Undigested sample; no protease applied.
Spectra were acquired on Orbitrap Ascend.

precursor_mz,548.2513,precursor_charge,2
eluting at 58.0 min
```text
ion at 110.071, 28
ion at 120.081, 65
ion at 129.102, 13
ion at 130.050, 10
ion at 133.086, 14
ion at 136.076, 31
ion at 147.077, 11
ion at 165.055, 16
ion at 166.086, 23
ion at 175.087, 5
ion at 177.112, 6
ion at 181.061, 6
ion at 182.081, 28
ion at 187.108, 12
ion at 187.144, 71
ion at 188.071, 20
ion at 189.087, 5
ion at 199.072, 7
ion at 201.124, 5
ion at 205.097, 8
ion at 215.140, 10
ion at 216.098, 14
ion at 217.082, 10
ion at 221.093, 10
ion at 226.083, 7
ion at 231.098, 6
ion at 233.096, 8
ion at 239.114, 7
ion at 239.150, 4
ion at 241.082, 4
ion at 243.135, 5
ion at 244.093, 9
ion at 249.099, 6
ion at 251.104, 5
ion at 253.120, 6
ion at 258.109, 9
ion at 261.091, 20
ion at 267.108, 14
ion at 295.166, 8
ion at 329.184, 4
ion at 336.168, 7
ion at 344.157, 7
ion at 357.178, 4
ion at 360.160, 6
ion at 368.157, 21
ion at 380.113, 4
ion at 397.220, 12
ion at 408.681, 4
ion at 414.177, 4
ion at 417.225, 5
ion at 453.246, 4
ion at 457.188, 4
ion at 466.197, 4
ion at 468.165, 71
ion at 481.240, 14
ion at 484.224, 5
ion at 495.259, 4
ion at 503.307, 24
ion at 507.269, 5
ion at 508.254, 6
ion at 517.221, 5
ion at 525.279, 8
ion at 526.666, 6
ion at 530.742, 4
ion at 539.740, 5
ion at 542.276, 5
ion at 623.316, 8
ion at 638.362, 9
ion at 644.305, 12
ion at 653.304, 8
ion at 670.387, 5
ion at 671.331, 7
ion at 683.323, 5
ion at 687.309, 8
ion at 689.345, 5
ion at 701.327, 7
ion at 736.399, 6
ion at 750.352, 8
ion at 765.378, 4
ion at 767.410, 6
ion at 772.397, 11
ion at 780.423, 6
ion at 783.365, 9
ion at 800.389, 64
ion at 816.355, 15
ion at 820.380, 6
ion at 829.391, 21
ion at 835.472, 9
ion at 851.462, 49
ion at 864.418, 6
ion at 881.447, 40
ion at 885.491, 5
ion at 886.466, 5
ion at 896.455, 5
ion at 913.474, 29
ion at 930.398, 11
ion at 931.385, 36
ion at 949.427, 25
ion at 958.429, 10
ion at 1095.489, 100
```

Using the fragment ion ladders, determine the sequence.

The 2+ precursor at m/z 548.2513 corresponds to a neutral mass of 1094.488 Da.

The y series is read from the C-terminus and starts from water plus a proton (19.018):
y1 147.077: +128.059 = Q
y? 829.391: +682.314 = a gap, left open
y? 958.429: +129.038 = E
Last y ion to MH+: 137.07 = H

Take a proton (1.007) as the start and read the b series from the N-terminus:
b2 267.108: +266.101 = possibly E + H (order not shown)
b3 414.177: +147.069 = F
b4 542.276: +128.099 = K
b5 689.345: +147.069 = F
b6 820.380: +131.035 = M
b7 949.427: +129.047 = E
From the last b ion to the whole peptide (MH+, less water): 128.06 = Q

The sequence assigned to this spectrum is HEFKFMEQ, and its computed mass is 1094.486 Da.

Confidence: 99%
Assignments: {"110.071": "H immonium", "120.081": "F immonium", "130.050": "y1-NH3+", "147.077": "y1+", "239.114": "a2+", "249.099": "b2-H2O+", "258.109": "y2-H2O+", "267.108": "b2+", "336.168": "b5-H2O++", "414.177": "b3+", "539.740": "p-NH3++", "542.276": "b4+", "671.331": "b5-H2O+", "689.345": "b5+", "820.380": "b6+", "829.391": "y6+", "949.427": "b7+", "958.429": "y7+", "1095.489": "p+"}
Looks chimeric with: NEADRTLIY (2+), giving y1+ 182.081, b2+ 244.093, y2+ 295.166, b6+ 687.309, y6+ 780.423, b7+ 800.389, y7+ 851.462, b8+ 913.474